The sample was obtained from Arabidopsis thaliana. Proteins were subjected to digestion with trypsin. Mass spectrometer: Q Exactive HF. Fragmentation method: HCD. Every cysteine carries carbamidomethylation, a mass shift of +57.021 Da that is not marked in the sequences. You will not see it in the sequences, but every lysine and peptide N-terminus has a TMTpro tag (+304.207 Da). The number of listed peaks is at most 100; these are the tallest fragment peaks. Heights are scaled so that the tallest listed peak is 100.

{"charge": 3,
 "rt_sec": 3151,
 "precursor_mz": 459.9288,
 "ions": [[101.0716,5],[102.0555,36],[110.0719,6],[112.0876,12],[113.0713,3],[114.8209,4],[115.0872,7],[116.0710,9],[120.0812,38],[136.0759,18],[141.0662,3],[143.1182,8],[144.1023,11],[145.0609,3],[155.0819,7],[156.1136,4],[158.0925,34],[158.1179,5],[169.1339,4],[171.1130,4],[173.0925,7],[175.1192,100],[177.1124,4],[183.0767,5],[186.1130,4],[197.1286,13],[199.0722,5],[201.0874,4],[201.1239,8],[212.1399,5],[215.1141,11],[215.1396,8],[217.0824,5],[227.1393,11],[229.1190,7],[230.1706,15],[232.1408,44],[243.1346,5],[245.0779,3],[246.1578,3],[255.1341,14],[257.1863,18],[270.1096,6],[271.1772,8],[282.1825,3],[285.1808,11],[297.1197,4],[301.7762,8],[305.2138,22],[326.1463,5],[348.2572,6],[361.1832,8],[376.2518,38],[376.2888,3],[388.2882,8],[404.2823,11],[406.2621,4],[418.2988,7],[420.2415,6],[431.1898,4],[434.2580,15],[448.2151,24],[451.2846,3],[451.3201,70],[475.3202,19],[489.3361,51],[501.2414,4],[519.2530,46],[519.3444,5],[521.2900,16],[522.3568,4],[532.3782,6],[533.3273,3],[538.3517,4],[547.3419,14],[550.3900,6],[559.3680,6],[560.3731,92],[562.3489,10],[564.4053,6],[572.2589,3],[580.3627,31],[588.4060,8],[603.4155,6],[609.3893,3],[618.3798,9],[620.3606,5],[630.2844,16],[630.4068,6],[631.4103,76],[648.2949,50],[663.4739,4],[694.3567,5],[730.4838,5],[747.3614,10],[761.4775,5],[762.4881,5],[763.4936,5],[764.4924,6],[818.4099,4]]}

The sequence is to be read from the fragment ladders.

Neutral precursor mass: 1376.765 Da, from m/z 459.9288 at charge 3+.

y series, reading in from the C-terminus, initial value water plus a proton (19.018):
y1 175.1192: +156.1014 = R
y2 232.1408: +57.0216 = G
y3 361.1832: +129.0424 = E
y4 448.2151: +87.0319 = S
y5 519.2530: +71.0379 = A
y6 648.2949: +129.0419 = E
y7 747.3614: +99.0665 = V
From the last y ion to the intact peptide (MH+): 630.41 = a gap (residues unknown)

From the N-terminus, the b series, with one proton (1.007) as its origin:
b1 376.2518: +375.2445 = A with the terminal +304.21
b2 489.3361: +113.0843 = L/I
b3 560.3731: +71.0370 = A
b4 631.4103: +71.0372 = A
b5 730.4838: +99.0735 = V

With a calculated mass of 1376.758 Da, ALAAVEASEGR is the matched peptide. The masses do not tell L from I, so that choice is not read from the ladders.

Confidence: confident
Annotation:
102.0555 → Imm-E
112.0876 → Imm-R-NH3
143.1182 → int. AV-CO
158.0925 → y1-NH3
171.1130 → int. AV
173.0925 → int. EA-CO
175.1192 → y1
183.0767 → int. EA-H2O
199.0722 → int. SE-H2O
201.0874 → int. EA
201.1239 → int. VE-CO
215.1141 → y2-NH3
217.0824 → int. SE
229.1190 → int. VE
232.1408 → y2
305.2138 → whole tag
348.2572 → a1
361.1832 → y3
376.2518 → b1
431.1898 → y4-NH3
448.2151 → y4
489.3361 → b2
501.2414 → y5-H2O
519.2530 → y5
532.3782 → a3
560.3731 → b3
603.4155 → a4
630.2844 → y6-H2O
631.4103 → b4
648.2949 → y6
730.4838 → b5
747.3614 → y7